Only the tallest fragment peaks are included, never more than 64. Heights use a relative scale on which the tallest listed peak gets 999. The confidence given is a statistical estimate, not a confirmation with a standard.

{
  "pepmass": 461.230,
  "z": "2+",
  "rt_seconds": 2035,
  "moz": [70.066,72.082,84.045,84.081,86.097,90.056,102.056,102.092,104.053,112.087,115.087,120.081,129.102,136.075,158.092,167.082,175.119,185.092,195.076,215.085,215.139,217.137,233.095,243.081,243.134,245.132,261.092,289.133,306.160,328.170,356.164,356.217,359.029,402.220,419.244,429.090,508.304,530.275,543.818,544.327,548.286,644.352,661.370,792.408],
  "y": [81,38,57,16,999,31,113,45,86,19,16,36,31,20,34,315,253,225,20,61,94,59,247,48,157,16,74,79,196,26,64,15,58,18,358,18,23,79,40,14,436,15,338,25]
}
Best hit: EMLEIMR
Confidence: possible, 50%
Lower-ranked matches: EMLELMR, possible, 50%
Neutral mass: 920.445 Da
Labelled peaks for the leading candidate: imm E-H2O (84.05), imm L/I (86.10), a(1) (102.06), imm M (104.05), imm R-NH3 (112.09), y(1)-NH3 (158.09), y(1) (175.12), int LE-CO (215.14), int ML-CO (217.14), a(2) (233.10), b(2)-H2O (243.08), int LE (243.13), int ML (245.13), b(2) (261.09), y(2)-NH3 (289.13), y(2) (306.16), b(3)-H2O (356.16), int LEI (356.22), y(3)-NH3 (402.22), y(3) (419.24), y(4)-H2O (530.28), y(4) (548.29), y(5) (661.37), y(6) (792.41)

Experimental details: Origin (species): Myxococcus xanthus DK 1622. Experimental condition: strain: DK1622 derivative. The protease used was trypsin. The spectra were recorded on Q Exactive.